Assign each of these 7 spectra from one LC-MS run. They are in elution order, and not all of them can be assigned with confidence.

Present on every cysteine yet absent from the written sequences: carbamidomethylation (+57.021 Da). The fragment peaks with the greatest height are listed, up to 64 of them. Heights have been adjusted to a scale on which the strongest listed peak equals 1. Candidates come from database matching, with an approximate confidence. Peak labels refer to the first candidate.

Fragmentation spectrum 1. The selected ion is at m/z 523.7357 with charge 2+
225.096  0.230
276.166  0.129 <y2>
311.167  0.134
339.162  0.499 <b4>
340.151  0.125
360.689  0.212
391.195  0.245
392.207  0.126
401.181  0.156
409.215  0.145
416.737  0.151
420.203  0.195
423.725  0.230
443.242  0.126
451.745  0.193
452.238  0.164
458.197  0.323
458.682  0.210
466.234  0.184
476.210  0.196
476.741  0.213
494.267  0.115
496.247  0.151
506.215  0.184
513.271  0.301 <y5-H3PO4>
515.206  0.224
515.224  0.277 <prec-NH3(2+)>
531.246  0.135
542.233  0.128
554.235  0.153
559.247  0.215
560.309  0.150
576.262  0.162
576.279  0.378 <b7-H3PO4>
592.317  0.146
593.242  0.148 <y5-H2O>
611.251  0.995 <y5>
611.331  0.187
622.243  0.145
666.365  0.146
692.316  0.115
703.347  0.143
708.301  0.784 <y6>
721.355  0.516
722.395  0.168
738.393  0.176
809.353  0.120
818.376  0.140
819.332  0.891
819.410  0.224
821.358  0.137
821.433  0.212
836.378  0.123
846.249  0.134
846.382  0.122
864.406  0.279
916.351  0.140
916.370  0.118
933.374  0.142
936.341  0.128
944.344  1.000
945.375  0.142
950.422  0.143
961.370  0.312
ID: GPSPPAS[Phospho]PTR
Reliability: 70%
Other candidates: GPSPPASPT[Phospho]R (15%)
These differ only in where the modification sits.

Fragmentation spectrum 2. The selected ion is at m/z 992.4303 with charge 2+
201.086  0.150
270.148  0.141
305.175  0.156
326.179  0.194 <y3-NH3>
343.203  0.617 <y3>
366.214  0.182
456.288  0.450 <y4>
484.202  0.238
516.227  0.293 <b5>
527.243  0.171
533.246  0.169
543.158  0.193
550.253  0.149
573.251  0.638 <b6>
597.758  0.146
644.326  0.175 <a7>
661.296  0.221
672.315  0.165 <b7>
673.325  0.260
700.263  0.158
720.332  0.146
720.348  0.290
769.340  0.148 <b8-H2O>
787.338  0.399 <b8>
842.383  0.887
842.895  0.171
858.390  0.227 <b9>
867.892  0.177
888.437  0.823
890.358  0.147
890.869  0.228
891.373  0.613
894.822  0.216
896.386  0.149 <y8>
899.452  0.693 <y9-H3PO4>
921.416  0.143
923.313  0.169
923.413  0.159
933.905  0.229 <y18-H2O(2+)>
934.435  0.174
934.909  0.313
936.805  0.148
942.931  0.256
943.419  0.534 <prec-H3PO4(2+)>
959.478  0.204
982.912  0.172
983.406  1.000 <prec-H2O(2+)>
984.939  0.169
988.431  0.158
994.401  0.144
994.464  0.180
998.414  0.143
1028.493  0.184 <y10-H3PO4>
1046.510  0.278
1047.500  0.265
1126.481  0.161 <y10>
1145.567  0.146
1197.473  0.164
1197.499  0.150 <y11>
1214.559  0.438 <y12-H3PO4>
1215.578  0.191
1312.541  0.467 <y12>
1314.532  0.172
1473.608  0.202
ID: VAEESGVDAETS[Phospho]DGTLPAR
Reliability: 85%
Other candidates: VAEESGVDAETSDGT[Phospho]LPAR (15%)
These differ only in where the modification sits.

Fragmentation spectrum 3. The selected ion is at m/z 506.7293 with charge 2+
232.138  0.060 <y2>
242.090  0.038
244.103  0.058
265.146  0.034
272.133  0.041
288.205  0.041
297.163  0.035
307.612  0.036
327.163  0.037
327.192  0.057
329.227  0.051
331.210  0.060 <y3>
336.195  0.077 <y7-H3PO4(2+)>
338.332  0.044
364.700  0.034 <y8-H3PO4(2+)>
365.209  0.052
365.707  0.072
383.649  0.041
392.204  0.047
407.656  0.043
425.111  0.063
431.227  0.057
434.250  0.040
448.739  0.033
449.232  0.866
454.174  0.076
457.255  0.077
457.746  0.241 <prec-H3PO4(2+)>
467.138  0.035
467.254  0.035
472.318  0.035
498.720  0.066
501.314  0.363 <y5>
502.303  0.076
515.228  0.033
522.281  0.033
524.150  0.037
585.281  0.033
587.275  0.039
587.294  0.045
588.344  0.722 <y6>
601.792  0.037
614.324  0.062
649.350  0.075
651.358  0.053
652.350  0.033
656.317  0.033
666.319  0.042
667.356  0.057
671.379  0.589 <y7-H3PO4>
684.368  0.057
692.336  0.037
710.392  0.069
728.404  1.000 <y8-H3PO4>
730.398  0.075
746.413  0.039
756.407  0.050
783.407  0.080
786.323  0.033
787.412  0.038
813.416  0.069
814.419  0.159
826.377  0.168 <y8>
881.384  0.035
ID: WGT[Phospho]SGLVGR
Reliability: 98%

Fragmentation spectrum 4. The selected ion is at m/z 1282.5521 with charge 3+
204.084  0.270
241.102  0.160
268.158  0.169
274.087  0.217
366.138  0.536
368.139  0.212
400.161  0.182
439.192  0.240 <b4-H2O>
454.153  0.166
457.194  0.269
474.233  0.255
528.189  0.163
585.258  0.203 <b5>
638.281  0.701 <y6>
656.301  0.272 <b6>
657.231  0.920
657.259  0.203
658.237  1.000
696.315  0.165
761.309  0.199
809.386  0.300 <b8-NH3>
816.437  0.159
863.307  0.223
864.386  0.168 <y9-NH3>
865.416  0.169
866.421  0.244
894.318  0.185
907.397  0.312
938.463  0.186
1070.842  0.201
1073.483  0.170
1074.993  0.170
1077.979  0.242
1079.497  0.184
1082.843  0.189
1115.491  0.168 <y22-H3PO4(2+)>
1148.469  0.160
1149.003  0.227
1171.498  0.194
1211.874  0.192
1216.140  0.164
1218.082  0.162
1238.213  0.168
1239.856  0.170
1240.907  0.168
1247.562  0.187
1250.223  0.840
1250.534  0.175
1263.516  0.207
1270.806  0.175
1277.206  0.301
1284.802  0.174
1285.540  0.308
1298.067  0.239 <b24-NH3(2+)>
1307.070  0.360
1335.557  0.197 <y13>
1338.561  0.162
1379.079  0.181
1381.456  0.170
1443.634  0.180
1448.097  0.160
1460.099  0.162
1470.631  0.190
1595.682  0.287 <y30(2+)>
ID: EQAQQAGLDDEVPHGQESDLFSETSS[Phospho]VVSGSEMSGK
Reliability: 20%
Other candidates: EQAQQAGLDDEVPHGQESDLFSETS[Phospho]SVVSGSEMSGK (10%); EQAQQAGLDDEVPHGQESDLFSETSSVVS[Phospho]GSEMSGK (10%); EQAQQAGLDDEVPHGQESDLFSETSSVVSGS[Phospho]EMSGK (5%)
These differ only in where the modification sits.

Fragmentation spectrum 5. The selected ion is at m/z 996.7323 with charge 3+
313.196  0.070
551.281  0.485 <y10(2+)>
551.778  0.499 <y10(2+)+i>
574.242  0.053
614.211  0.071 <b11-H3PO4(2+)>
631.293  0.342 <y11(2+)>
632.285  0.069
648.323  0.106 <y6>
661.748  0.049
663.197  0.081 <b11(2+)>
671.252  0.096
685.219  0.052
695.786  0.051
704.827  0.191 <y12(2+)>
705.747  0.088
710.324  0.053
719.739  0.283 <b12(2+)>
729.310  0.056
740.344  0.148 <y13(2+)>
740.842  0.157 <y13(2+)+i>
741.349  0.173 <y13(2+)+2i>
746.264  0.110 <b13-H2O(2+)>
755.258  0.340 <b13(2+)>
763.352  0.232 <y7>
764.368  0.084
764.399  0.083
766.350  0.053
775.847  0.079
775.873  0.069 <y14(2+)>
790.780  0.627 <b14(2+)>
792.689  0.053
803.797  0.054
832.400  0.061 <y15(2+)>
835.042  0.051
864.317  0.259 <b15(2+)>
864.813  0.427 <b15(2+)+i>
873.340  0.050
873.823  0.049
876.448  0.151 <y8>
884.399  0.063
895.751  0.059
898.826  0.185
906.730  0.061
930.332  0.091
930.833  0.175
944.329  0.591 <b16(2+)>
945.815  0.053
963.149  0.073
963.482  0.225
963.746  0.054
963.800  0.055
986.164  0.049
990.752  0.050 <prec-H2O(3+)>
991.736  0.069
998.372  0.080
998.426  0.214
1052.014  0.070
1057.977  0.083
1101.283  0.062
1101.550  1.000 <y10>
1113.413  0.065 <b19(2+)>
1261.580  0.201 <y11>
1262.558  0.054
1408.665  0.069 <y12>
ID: AMDNHS[Phospho]DSEEELAAFCPQLDDSTVAR
Reliability: 60%
Other candidates: AMDNHSDS[Phospho]EEELAAFCPQLDDSTVAR (30%)
These differ only in where the modification sits.

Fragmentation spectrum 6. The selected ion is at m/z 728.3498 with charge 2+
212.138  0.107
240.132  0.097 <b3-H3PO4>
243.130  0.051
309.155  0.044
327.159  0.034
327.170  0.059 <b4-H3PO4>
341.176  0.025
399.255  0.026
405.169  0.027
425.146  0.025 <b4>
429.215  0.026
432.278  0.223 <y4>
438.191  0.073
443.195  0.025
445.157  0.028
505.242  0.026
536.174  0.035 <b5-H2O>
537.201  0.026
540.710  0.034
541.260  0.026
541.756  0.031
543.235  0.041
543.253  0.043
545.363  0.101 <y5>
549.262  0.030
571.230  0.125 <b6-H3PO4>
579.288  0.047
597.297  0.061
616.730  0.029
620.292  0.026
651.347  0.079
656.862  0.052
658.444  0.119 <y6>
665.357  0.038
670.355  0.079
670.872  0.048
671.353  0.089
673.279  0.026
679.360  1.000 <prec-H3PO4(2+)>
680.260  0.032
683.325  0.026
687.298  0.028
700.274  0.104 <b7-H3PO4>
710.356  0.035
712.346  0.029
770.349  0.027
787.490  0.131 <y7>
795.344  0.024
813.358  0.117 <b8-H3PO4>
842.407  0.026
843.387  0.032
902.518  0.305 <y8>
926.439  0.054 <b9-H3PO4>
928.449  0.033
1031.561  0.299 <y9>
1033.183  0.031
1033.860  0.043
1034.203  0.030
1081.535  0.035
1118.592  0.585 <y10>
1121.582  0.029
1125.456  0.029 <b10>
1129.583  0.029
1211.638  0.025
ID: GS[Phospho]ISEDELITAIK
Reliability: 99%

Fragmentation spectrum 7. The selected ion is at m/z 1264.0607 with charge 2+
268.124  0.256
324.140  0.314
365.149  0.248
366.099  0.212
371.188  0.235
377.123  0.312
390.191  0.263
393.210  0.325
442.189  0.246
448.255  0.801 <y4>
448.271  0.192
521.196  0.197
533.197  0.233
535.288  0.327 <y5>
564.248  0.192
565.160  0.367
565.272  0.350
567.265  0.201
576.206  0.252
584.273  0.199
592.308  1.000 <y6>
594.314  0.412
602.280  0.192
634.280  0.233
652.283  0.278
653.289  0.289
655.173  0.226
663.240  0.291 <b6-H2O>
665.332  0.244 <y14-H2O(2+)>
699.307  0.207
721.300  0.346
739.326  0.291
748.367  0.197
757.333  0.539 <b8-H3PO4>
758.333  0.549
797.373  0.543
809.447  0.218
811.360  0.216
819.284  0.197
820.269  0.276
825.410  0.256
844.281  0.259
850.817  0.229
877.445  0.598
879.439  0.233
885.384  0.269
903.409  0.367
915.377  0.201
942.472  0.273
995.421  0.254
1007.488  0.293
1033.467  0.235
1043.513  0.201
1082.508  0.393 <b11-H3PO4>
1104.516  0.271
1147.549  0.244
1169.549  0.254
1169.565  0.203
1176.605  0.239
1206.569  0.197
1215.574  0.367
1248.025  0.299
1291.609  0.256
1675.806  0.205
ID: S[Phospho]LDSPTSSPDLGDGLENGLGSPFGK
Reliability: 50%
Other candidates: SLDS[Phospho]PTSSPDLGDGLENGLGSPFGK (5%)
These differ only in where the modification sits.

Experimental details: Organism of origin: Homo sapiens. Digest: trypsin. Acquisition was done on autoflex.